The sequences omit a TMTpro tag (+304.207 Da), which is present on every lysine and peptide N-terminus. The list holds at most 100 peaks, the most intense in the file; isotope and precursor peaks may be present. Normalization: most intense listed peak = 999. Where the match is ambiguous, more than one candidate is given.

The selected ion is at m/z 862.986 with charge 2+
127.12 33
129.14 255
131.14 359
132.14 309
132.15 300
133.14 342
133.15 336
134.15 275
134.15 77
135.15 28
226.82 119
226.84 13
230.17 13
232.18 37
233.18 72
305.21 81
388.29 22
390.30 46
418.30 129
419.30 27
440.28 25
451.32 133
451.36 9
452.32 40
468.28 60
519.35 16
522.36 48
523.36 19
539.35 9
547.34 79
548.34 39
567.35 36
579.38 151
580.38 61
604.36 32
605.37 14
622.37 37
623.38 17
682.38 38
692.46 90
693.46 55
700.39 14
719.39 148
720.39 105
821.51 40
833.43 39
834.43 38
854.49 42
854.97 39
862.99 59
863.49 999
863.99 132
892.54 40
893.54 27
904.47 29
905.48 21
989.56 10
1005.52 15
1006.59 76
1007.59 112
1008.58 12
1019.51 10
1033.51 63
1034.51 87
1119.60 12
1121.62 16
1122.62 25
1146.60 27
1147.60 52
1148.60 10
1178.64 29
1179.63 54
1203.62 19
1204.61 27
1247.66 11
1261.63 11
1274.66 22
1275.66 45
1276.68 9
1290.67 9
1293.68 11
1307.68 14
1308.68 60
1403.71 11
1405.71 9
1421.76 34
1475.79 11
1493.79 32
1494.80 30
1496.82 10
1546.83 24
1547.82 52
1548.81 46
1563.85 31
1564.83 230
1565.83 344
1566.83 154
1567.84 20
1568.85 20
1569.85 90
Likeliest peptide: LEGN[+0.9840]NAELGAK
Confidence: 99%
PTMs: deamidation on N4
Share of listed intensity explained: 55%
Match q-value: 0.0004
Neutral mass: 1723.957 Da
Order not shown by the fragments: none
Fragment assignments: 127.12 reporter, 129.14 reporter, 131.14 reporter, 132.14 reporter, 132.15 reporter, 133.14 reporter, 133.15 reporter, 134.15 reporter, 134.15 reporter, 135.15 reporter, 305.21 cleaved tag, 390.30 a1, 418.30 b1, 419.30 b1 13C, 451.32 y1, 452.32 y1 13C, 519.35 a2, 522.36 y2, 523.36 y2 13C, 547.34 b2, 548.34 b2 13C, 579.38 y3, 580.38 y3 13C, 604.36 b3, 605.37 b3 13C, 692.46 y4, 693.46 y4 13C, 719.39 b4, 720.39 b4 13C, 821.51 y5, 833.43 b5, 834.43 b5 13C, 862.99 precursor++, 892.54 y6, 893.54 y6 13C, 904.47 b6, 905.48 b6 13C, 989.56 y7-NH3, 1005.52 a7, 1006.59 y7, 1033.51 b7, 1121.62 y8, 1146.60 b8, 1178.64 y9, 1203.62 b9, 1274.66 b10, 1307.68 y10

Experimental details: Proteins were cut into peptides with trypsin. Recorded on Orbitrap Fusion Lumos.